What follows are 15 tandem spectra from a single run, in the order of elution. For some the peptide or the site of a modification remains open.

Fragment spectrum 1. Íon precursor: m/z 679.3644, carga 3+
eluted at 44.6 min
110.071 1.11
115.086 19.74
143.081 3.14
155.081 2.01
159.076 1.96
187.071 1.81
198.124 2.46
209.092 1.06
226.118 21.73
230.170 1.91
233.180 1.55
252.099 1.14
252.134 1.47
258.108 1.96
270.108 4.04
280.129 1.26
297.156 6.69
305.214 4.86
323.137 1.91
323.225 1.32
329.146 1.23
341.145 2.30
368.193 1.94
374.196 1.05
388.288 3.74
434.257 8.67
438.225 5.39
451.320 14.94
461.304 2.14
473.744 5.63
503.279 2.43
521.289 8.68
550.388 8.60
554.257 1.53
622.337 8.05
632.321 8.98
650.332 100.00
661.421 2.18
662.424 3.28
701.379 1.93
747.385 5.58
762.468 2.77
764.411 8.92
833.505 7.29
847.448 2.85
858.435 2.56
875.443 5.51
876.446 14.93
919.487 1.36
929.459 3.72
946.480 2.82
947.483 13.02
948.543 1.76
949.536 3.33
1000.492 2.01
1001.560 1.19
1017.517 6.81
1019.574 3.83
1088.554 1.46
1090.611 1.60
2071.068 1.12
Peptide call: [TMTpro]-ESEPQAAADATE[Dehydrated]VK[TMTpro] (prob. 55%); else [TMTpro]-ESEPQAAADAT[Dehydrated]EVK[TMTpro] (prob. 35%)
Matched peaks for the leading candidate:
  451.320 y(1)
  550.388 y(2)
  661.421 y(3)
  762.468 y(4)
  833.505 y(5)
  1019.574 y(7)
  1090.611 y(8)
  434.257 b(1)
  521.289 b(2)
  650.332 b(3)
  747.385 b(4)
  875.443 b(5)
  946.480 b(6)
  1017.517 b(7)
  1088.554 b(8)
  1001.560 y(7)-H2O
  503.279 b(2)-H2O
  632.321 b(3)-H2O
  929.459 b(6)-NH3
  1000.492 b(7)-NH3
  622.337 a(3)
  847.448 a(5)
  115.086 internal-AA-CO
  143.081 internal-AA
  159.076 internal-AD-CO
  187.071 internal-AD
  198.124 internal-PQ-CO
  226.118 internal-PQ
  258.108 internal-AAD
  297.156 internal-PQA
  329.146 internal-AAAD
  368.193 internal-PQAA
  554.257 internal-PQAAAD
  305.214 intact tag

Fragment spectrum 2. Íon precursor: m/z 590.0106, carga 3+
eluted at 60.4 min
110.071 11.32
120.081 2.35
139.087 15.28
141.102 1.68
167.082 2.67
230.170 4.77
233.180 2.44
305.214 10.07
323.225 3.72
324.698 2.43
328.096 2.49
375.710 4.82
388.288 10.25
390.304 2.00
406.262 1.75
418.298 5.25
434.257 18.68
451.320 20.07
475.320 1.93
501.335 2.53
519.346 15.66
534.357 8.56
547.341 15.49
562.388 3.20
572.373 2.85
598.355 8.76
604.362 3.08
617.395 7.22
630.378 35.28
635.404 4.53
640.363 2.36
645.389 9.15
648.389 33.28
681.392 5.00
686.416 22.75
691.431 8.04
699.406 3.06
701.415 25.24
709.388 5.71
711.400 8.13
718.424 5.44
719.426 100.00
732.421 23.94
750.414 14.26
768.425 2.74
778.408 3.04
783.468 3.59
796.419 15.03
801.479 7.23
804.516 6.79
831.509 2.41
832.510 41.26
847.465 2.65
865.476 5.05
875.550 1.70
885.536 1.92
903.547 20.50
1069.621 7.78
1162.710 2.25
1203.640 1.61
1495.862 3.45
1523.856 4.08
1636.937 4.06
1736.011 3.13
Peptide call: [TMTpro]-EITALAPS[Dehydrated]TM[Oxidation]K[TMTpro] (prob. 55%); else [TMTpro]-EITALAPST[Dehydrated]M[Oxidation]K[TMTpro] (prob. 30%)
Matched peaks for the leading candidate:
  451.320 y(1)
  598.355 y(2)
  699.406 y(3)
  768.425 y(4)
  865.476 y(5)
  434.257 b(1)
  547.341 b(2)
  648.389 b(3)
  719.426 b(4)
  832.510 b(5)
  903.547 b(6)
  1069.621 b(8)
  534.357 y(2)-CH4SO
  635.404 y(3)-CH4SO
  681.392 y(3)-H2O
  750.414 y(4)-H2O
  375.710 y(4)-H2O 2+
  801.479 y(5)-CH4SO
  847.465 y(5)-H2O
  630.378 b(3)-H2O
  701.415 b(4)-H2O
  885.536 b(6)-H2O
  406.262 a(1)
  519.346 a(2)
  691.431 a(4)
  804.516 a(5)
  875.550 a(6)
  139.087 internal-PS[Dehydrated]-CO
  167.082 internal-PS[Dehydrated]
  305.214 intact tag

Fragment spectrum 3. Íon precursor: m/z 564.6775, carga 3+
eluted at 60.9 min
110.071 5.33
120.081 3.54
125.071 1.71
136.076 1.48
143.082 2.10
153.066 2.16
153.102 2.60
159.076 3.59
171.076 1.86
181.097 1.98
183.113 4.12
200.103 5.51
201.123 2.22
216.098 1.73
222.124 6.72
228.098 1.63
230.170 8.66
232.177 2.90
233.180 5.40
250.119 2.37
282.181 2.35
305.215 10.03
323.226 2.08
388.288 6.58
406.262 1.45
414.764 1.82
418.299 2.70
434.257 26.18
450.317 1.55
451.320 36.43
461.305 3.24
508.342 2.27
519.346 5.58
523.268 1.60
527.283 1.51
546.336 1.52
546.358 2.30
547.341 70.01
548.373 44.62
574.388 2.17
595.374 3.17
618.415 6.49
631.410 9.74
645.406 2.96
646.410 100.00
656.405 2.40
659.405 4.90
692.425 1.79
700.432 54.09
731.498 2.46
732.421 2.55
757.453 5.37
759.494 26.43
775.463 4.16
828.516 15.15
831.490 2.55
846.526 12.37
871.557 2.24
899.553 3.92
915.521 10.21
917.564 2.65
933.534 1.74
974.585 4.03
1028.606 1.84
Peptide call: [TMTpro]-EIVLSAGST[Dehydrated]PK[TMTpro] (prob. 85%); else [TMTpro]-EIVLSAGS[Dehydrated]TPK[TMTpro] (prob. 5%)
Order not shown by the fragments: none
Matched peaks for the leading candidate:
  451.320 y(1)
  548.373 y(2)
  631.410 y(3)
  775.463 y(5)
  933.534 y(7)
  434.257 b(1)
  547.341 b(2)
  646.410 b(3)
  759.494 b(4)
  846.526 b(5)
  917.564 b(6)
  974.585 b(7)
  700.432 y(4)-H2O
  757.453 y(5)-H2O
  915.521 y(7)-H2O
  1028.606 y(8)-H2O
  828.516 b(5)-H2O
  899.553 b(6)-H2O
  406.262 a(1)
  519.346 a(2)
  618.415 a(3)
  731.498 a(4)
  143.082 internal-ST[Dehydrated]-CO
  153.066 internal-ST[Dehydrated]-H2O
  153.102 internal-T[Dehydrated]P-CO
  159.076 internal-SA
  171.076 internal-ST[Dehydrated]
  181.097 internal-T[Dehydrated]P
  183.113 internal-LS-H2O
  201.123 internal-LS
  216.098 internal-SAG
  228.098 internal-GST[Dehydrated]
  305.215 intact tag

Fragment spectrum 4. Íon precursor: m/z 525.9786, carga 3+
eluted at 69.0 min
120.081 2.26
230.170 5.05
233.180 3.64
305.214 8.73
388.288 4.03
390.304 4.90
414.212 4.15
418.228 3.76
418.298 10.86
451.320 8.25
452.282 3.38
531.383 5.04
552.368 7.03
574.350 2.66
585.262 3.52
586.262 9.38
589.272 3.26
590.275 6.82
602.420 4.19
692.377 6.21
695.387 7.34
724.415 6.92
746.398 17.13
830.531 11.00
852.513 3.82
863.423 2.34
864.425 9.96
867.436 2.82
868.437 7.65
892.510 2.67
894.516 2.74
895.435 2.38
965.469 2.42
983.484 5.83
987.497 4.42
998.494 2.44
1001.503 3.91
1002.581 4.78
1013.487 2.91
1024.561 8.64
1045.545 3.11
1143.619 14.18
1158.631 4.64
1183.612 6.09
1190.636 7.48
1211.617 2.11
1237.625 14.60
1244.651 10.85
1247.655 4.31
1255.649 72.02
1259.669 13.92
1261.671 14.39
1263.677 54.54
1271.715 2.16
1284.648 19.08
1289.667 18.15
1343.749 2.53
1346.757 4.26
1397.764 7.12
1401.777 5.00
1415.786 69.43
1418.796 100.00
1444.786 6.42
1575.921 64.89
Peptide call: [TMTpro]-IIALDGDTK[TMTpro] plus a sodium ion in place of a proton (+21.982 Da), site not determined (prob. 40%)
Matched peaks:
  451.320 y(1)
  552.368 y(2)
  746.398 y(4)
  1045.545 y(7)
  1158.631 y(8)
  418.298 b(1)
  531.383 b(2)
  602.420 b(3)
  830.531 b(5)
  1024.561 b(7)
  390.304 a(1)
  1575.921 p
  305.214 intact tag

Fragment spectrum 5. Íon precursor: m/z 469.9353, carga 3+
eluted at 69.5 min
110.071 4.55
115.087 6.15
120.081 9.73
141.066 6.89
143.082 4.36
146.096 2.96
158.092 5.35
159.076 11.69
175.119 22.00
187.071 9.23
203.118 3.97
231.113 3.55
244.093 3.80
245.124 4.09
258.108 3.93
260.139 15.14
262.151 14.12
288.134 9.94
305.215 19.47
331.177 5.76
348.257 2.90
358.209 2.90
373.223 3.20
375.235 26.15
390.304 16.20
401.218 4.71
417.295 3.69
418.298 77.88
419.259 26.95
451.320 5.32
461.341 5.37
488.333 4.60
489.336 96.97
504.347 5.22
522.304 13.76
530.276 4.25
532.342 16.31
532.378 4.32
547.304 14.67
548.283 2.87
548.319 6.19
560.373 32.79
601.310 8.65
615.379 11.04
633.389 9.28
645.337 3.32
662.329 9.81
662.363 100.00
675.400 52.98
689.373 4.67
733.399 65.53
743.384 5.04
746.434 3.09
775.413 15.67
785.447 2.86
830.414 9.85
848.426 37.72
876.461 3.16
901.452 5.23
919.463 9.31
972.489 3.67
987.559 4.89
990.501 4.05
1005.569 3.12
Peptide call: [TMTpro]-LAADAGT[Dehydrated]FLSR (prob. 85%)
Order not shown by the fragments: G6-T7
Matched peaks:
  175.119 y(1)
  262.151 y(2)
  375.235 y(3)
  522.304 y(4)
  662.363 y(6)
  733.399 y(7)
  848.426 y(8)
  919.463 y(9)
  990.501 y(10)
  418.298 b(1)
  489.336 b(2)
  560.373 b(3)
  675.400 b(4)
  746.434 b(5)
  158.092 y(1)-NH3
  245.124 y(2)-NH3
  358.209 y(3)-NH3
  645.337 y(6)-NH3
  830.414 y(8)-H2O
  901.452 y(9)-H2O
  972.489 y(10)-H2O
  785.447 b(6)-H2O
  390.304 a(1)
  461.341 a(2)
  532.378 a(3)
  115.087 internal-AA-CO
  141.066 internal-GT[Dehydrated]
  143.082 internal-AA
  159.076 internal-AD-CO
  187.071 internal-AD
  203.118 internal-T[Dehydrated]F-CO
  231.113 internal-T[Dehydrated]F
  244.093 internal-DAG
  258.108 internal-AAD
  288.134 internal-GT[Dehydrated]F
  401.218 internal-GT[Dehydrated]FL
  120.081 imm. F
  305.215 intact tag

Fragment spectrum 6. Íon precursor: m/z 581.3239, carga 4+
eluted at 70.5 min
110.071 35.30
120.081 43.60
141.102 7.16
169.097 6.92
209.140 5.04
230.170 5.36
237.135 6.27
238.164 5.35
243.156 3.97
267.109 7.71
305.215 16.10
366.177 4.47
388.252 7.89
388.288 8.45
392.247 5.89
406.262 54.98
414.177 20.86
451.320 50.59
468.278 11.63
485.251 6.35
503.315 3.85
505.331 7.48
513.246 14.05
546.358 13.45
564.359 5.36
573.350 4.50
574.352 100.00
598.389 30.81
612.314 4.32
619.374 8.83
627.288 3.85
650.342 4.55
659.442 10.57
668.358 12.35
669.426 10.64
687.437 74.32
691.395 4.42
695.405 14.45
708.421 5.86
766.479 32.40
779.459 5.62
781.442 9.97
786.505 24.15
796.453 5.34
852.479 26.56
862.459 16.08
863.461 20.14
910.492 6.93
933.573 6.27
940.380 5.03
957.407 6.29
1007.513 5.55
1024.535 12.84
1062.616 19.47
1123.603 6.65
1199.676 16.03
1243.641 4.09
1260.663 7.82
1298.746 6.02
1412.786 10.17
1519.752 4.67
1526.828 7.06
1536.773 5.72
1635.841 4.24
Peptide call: [TMTpro]-TPALVFEHVNNTD[Dehydrated]FK[TMTpro] (prob. 85%)
Order not shown by the fragments: none
Matched peaks:
  451.320 y(1)
  598.389 y(2)
  695.405 y(3)
  796.453 y(4)
  910.492 y(5)
  1024.535 y(6)
  1123.603 y(7)
  1260.663 y(8)
  1536.773 y(10)
  1635.841 y(11)
  406.262 b(1)
  503.315 b(2)
  574.352 b(3)
  687.437 b(4)
  786.505 b(5)
  933.573 b(6)
  1062.616 b(7)
  1199.676 b(8)
  1298.746 b(9)
  1412.786 b(10)
  1526.828 b(11)
  1007.513 y(6)-NH3
  1243.641 y(8)-NH3
  1519.752 y(10)-NH3
  669.426 b(4)-H2O
  546.358 a(3)
  659.442 a(4)
  141.102 internal-PA-CO
  169.097 internal-PA
  209.140 internal-HV-CO
  237.135 internal-HV
  267.109 internal-EH
  366.177 internal-EHV
  414.177 internal-FEH
  513.246 internal-VFEH
  110.071 imm. H
  120.081 imm. F
  305.215 intact tag

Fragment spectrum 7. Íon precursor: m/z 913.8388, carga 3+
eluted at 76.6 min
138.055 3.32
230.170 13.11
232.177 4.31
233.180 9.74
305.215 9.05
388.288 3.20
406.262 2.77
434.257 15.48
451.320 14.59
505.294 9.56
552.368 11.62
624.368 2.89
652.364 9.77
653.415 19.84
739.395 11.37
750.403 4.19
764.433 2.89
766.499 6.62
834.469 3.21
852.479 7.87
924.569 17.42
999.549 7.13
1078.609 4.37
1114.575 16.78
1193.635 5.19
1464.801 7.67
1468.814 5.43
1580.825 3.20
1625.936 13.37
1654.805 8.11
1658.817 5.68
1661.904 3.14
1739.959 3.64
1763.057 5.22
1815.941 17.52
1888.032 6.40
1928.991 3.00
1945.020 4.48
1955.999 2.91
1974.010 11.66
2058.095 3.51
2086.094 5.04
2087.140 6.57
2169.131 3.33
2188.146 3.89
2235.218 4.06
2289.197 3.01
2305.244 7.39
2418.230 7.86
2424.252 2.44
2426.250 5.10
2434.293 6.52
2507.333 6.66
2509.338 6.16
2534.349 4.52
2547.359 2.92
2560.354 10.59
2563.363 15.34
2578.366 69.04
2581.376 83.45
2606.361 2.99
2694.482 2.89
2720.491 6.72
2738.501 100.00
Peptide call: [TMTpro]-EAFSLFDK[TMTpro]DGD[Dehydrated]GTITTK[TMTpro] (prob. 85%)
Order not shown by the fragments: G10-D11, G12-T13
Matched peaks:
  451.320 y(1)
  552.368 y(2)
  653.415 y(3)
  766.499 y(4)
  924.569 y(6)
  1078.609 y(8)
  1193.635 y(9)
  1625.936 y(10)
  1888.032 y(12)
  2235.218 y(15)
  434.257 b(1)
  505.294 b(2)
  652.364 b(3)
  739.395 b(4)
  852.479 b(5)
  999.549 b(6)
  1114.575 b(7)
  1661.904 b(9)
  1815.941 b(11)
  1974.010 b(13)
  2188.146 b(15)
  2289.197 b(16)
  834.469 b(5)-H2O
  1955.999 b(13)-H2O
  406.262 a(1)
  624.368 a(3)
  305.215 intact tag

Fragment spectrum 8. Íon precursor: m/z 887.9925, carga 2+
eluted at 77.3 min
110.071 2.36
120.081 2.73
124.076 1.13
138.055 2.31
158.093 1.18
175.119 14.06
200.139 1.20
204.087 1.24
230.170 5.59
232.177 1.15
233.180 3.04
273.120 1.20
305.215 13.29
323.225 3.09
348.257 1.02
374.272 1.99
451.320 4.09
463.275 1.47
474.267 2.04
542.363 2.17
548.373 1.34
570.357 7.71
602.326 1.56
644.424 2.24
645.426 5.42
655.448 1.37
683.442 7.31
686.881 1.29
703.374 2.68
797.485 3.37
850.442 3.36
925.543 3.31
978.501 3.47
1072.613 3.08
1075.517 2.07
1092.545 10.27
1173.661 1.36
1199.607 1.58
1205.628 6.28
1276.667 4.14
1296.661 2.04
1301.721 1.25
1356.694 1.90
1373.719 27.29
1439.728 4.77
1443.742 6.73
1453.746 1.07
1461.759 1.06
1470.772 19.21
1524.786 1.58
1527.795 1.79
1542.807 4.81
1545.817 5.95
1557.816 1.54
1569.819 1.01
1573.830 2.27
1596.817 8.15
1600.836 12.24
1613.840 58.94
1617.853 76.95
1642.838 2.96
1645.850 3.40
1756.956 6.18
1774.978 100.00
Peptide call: [TMTpro]-PPAINQFTQALDR (prob. 99%)
Order not shown by the fragments: A10-D12
Matched peaks:
  175.119 y(1)
  474.267 y(4)
  602.326 y(5)
  703.374 y(6)
  850.442 y(7)
  978.501 y(8)
  1092.545 y(9)
  1205.628 y(10)
  1276.667 y(11)
  1373.719 y(12)
  570.357 b(3)
  683.442 b(4)
  797.485 b(5)
  925.543 b(6)
  1072.613 b(7)
  1173.661 b(8)
  1301.721 b(9)
  158.093 y(1)-NH3
  273.120 y(2)-NH3
  1075.517 y(9)-NH3
  1356.694 y(12)-NH3
  374.272 a(1)
  542.363 a(3)
  655.448 a(4)
  1774.978 p
  120.081 imm. F
  305.215 intact tag

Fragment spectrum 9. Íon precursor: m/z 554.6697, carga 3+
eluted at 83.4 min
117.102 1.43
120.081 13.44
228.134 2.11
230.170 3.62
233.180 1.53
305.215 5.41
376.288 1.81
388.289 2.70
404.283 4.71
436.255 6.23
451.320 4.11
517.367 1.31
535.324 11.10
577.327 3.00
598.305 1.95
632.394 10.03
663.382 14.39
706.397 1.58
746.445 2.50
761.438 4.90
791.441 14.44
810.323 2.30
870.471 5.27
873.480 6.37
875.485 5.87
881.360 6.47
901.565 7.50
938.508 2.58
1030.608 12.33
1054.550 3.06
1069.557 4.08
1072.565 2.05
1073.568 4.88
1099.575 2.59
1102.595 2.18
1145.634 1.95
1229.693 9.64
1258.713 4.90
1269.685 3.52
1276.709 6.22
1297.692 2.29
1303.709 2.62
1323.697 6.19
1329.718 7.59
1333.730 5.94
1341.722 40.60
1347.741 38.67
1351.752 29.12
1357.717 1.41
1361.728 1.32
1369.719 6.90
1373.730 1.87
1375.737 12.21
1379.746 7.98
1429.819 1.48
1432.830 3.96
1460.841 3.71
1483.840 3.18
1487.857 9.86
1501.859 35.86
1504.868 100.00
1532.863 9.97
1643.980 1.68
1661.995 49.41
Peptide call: no peptide assigned

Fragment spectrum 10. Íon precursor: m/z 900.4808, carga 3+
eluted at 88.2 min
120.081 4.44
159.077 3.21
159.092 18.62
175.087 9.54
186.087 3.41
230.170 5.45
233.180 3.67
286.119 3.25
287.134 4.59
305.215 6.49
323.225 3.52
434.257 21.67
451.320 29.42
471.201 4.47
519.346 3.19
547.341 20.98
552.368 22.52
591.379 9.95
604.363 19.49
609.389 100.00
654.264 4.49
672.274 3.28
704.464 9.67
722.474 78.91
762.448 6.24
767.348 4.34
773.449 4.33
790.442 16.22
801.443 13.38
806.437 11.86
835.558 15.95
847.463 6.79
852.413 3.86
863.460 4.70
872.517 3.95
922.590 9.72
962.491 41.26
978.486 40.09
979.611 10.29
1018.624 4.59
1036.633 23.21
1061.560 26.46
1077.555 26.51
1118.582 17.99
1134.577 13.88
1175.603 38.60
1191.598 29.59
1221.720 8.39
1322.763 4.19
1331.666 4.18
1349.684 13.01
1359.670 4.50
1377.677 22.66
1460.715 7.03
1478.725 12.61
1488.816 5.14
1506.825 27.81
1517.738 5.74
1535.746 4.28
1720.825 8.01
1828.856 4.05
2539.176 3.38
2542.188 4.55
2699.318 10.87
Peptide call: [TMTpro]-EIGWGDVGGW[Oxidation]TGQGGSILGTK[TMTpro] (prob. 45%); else [TMTpro]-EIGW[Oxidation]GDVGGWTGQGGSILGTK[TMTpro] (prob. 25%)
Matched peaks for the leading candidate:
  451.320 y(1)
  552.368 y(2)
  609.389 y(3)
  722.474 y(4)
  835.558 y(5)
  922.590 y(6)
  979.611 y(7)
  1036.633 y(8)
  1221.720 y(10)
  1322.763 y(11)
  434.257 b(1)
  547.341 b(2)
  604.363 b(3)
  790.442 b(4)
  847.463 b(5)
  962.491 b(6)
  1061.560 b(7)
  1118.582 b(8)
  1175.603 b(9)
  1377.677 b(10)
  1478.725 b(11)
  1535.746 b(12)
  1720.825 b(14)
  591.379 y(3)-H2O
  704.464 y(4)-H2O
  1018.624 y(8)-H2O
  1506.825 y(12)-H2O
  1359.670 b(10)-H2O
  1460.715 b(11)-H2O
  1517.738 b(12)-H2O
  519.346 a(2)
  762.448 a(4)
  1349.684 a(10)
  159.077 internal-TG
  186.087 internal-GQ
  287.134 internal-TGQ
  159.092 imm. W
  305.215 intact tag

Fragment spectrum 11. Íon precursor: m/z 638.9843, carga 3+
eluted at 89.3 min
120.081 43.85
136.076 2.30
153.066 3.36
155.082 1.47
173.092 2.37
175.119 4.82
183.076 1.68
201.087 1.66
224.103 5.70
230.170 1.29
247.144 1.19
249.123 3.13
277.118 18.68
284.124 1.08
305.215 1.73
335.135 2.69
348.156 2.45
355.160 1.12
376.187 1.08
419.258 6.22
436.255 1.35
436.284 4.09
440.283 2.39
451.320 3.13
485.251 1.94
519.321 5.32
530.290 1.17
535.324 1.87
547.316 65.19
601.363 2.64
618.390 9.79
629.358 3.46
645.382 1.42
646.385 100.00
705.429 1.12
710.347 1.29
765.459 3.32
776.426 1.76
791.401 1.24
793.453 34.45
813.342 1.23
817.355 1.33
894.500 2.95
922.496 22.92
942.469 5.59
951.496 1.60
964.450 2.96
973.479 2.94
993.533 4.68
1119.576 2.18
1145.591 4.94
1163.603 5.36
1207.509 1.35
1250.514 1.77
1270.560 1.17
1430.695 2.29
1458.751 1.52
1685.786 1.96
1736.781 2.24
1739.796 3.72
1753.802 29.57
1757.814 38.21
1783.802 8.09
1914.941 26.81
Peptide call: [TMTpro]-MVIGMDVAASEFYR plus a sodium ion in place of a proton (+21.982 Da), site not determined (prob. 40%)
Matched peaks:
  175.119 y(1)
  485.251 y(3)
  942.469 y(8)
  436.255 b(1)
  535.324 b(2)
  705.429 b(4)
  973.479 b(6)
  1430.695 b(11)
  1250.514 y(11)-NH3
  1914.941 p
  120.081 imm. F
  136.076 imm. Y
  305.215 intact tag

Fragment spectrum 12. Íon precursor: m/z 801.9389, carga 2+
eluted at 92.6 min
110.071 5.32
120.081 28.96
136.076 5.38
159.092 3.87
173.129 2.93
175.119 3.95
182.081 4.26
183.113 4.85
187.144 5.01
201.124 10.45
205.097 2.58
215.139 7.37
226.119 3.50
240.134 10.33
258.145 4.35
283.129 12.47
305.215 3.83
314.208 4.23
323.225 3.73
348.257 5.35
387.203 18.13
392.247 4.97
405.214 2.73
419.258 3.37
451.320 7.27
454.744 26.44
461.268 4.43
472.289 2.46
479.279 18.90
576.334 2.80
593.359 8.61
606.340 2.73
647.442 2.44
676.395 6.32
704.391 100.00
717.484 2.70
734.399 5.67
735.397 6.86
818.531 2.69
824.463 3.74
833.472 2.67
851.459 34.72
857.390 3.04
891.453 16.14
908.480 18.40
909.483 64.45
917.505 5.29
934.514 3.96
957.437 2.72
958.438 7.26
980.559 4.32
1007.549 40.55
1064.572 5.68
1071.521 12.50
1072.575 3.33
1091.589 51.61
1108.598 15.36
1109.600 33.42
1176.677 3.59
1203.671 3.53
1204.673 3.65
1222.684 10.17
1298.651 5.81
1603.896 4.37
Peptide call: [TMTpro]-SSPQFGVTLVTY (prob. 99%)
Order not shown by the fragments: L9-V10
Matched peaks:
  182.081 y(1)
  283.129 y(2)
  392.247 b(1)
  479.279 b(2)
  576.334 b(3)
  704.391 b(4)
  851.459 b(5)
  908.480 b(6)
  1007.549 b(7)
  1108.598 b(8)
  461.268 b(2)-H2O
  891.453 b(6)-NH3
  1203.671 b(9)-H2O
  676.395 a(4)
  173.129 internal-VT-CO
  183.113 internal-VT-H2O
  187.144 internal-TL-CO
  201.124 internal-VT
  205.097 internal-FG
  215.139 internal-TL
  226.119 internal-PQ
  240.134 internal-GVT-H2O
  258.145 internal-GVT
  314.208 internal-VTL
  405.214 internal-FGVT
  120.081 imm. F
  136.076 imm. Y
  305.215 intact tag
  1204.673 b(9)-H2O isotope

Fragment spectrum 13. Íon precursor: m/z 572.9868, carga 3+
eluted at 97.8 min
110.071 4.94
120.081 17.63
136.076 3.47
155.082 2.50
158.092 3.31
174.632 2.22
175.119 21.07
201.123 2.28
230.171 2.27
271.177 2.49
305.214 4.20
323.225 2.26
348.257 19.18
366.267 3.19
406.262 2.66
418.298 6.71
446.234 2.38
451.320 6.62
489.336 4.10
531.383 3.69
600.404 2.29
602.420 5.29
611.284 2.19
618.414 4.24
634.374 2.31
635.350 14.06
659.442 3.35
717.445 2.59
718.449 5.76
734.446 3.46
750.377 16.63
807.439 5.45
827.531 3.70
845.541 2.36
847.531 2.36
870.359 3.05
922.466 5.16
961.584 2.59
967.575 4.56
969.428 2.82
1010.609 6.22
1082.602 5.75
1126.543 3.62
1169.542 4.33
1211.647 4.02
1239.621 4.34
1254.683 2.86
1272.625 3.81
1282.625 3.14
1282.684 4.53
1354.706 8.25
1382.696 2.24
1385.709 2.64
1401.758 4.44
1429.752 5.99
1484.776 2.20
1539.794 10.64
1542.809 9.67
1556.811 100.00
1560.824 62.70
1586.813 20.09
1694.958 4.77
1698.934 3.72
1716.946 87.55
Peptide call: [TMTpro]-LLSLVDDEAFIR with a sodium ion in place of a proton (+21.982 Da); the site is not settled (prob. 90%)
Matched peaks:
  175.119 y(1)
  635.350 y(5)
  750.377 y(6)
  418.298 b(1)
  531.383 b(2)
  618.414 b(3)
  967.575 b(6)
  1082.602 b(7)
  1211.647 b(8)
  1282.684 b(9)
  1429.752 b(10)
  158.092 y(1)-NH3
  271.177 y(2)-NH3
  870.359 y(7)-NH3
  969.428 y(8)-NH3
  1169.542 y(10)-NH3
  1282.625 y(11)-NH3
  600.404 b(3)-H2O
  1254.683 a(9)
  1401.758 a(10)
  1716.946 p
  120.081 imm. F
  305.214 intact tag

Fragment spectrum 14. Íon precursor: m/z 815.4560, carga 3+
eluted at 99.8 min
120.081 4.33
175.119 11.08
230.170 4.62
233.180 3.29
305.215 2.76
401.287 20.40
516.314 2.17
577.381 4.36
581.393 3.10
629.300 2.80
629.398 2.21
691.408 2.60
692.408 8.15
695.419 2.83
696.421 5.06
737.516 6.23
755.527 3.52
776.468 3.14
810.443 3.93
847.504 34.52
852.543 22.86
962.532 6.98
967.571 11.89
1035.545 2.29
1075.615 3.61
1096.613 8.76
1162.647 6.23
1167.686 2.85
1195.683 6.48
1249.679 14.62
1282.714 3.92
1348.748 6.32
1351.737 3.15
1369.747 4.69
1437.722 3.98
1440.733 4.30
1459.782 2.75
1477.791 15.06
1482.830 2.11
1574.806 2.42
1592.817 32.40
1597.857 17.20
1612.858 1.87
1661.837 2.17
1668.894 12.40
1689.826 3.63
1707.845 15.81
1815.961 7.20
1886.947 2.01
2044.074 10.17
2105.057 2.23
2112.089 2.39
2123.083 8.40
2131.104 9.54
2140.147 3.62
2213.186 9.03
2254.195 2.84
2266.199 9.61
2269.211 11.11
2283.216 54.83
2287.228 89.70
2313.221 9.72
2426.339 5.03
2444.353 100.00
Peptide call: [TMTpro]-K[TMTpro]N[Deamidated]DEVSSLDAFLDLIR (prob. 99%)
Order not shown by the fragments: none
Matched peaks:
  175.119 y(1)
  401.287 y(3)
  516.314 y(4)
  629.398 y(5)
  776.468 y(6)
  847.504 y(7)
  962.532 y(8)
  1075.615 y(9)
  1162.647 y(10)
  1249.679 y(11)
  1348.748 y(12)
  1477.791 y(13)
  1592.817 y(14)
  1707.845 y(15)
  737.516 b(1)
  852.543 b(2)
  967.571 b(3)
  1096.613 b(4)
  1195.683 b(5)
  1282.714 b(6)
  1369.747 b(7)
  1482.830 b(8)
  1597.857 b(9)
  1668.894 b(10)
  1815.961 b(11)
  2044.074 b(13)
  1459.782 y(13)-H2O
  1574.806 y(14)-H2O
  1689.826 y(15)-H2O
  1351.737 b(7)-H2O
  2140.147 b(14)-NH3
  1167.686 a(5)
  2444.353 p
  120.081 imm. F
  305.215 intact tag

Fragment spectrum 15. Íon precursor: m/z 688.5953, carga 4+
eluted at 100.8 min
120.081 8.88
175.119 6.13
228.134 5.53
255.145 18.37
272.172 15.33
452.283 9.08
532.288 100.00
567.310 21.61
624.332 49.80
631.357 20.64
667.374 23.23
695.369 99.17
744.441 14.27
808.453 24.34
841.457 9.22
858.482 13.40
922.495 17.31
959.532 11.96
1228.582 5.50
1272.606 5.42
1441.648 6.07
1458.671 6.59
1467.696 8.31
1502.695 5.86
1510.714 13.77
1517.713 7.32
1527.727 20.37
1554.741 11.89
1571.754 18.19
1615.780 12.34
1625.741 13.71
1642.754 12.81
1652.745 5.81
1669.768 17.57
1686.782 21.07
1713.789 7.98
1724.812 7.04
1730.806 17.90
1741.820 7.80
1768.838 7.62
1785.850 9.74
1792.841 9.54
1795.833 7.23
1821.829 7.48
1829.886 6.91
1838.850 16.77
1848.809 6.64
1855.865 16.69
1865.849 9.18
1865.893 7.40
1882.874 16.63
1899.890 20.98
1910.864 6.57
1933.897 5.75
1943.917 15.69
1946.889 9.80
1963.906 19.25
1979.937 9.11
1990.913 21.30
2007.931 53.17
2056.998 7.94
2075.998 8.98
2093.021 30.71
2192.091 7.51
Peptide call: [TMTpro]-FDGALNVDLTEFQTNLVPYPR plus a calcium ion in place of two protons (+37.947 Da), site not determined (prob. 90%)
Matched peaks:
  175.119 y(1)
  272.172 y(2)
  532.288 y(4)
  631.357 y(5)
  744.441 y(6)
  858.482 y(7)
  959.532 y(8)
  1502.695 y(12)
  1615.780 y(13)
  1730.806 y(14)
  1829.886 y(15)
  1943.917 y(16)
  2056.998 y(17)
  452.283 b(1)
  567.310 b(2)
  624.332 b(3)
  695.369 b(4)
  808.453 b(5)
  922.495 b(6)
  1517.713 b(11)
  1792.841 b(13)
  2007.931 b(15)
  255.145 y(2)-NH3
  841.457 y(7)-NH3
  1713.789 y(14)-NH3
  1990.913 b(15)-NH3
  667.374 a(4)
  1979.937 a(15)
  228.134 internal-LN
  120.081 imm. F

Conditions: This sample is of Rattus norvegicus origin. Conditions of this sample: material: hippocampus; time: aged (70 weeks old at start); tmt mix: ethanol gavage and water gavage rats; fraction: 7. The protease used was trypsin. Which instrument? Q Exactive HF.